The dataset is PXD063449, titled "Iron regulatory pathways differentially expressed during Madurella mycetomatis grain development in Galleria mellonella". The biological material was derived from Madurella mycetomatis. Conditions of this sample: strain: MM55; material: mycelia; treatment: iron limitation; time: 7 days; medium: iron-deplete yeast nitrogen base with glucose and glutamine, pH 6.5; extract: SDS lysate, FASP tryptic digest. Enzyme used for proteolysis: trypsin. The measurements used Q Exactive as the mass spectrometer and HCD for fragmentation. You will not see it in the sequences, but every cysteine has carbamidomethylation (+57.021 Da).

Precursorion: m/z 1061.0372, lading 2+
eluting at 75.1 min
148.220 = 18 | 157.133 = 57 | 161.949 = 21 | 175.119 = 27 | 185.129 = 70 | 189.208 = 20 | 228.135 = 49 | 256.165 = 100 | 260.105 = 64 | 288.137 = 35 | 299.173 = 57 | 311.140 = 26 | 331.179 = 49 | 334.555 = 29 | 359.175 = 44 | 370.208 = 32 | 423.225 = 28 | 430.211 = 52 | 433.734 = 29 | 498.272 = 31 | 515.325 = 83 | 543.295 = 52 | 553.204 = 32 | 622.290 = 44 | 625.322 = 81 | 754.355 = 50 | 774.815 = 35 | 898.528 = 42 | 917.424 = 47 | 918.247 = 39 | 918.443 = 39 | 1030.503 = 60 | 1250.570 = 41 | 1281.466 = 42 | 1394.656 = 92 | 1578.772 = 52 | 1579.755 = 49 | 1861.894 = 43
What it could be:
  AIAMGVAIGSGYLYETTFEK (confidence 0.99)
Theoretical neutral mass: 2120.0500 Da | Mass error: +4.6 ppm | Intensity explained: 55% | Bonds covered: 10 of 19 | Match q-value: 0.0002 | Precursor neutral mass: 2120.060 Da
Interpreted peaks: 157.133: a2+, 185.129: b2+, 228.135: int(GVA), 256.165: b3+, 260.105: int(AMG), 288.137: int(MGV), 359.175: int(AMGV), 423.225: y3+, 543.295: b6+, 625.322: y5+, 754.355: y6+, 917.424: y7+, 1030.503: y8+, 1250.570: y10+, 1394.656: y12+, 1578.772: y14+, 1579.755: b16-H2O+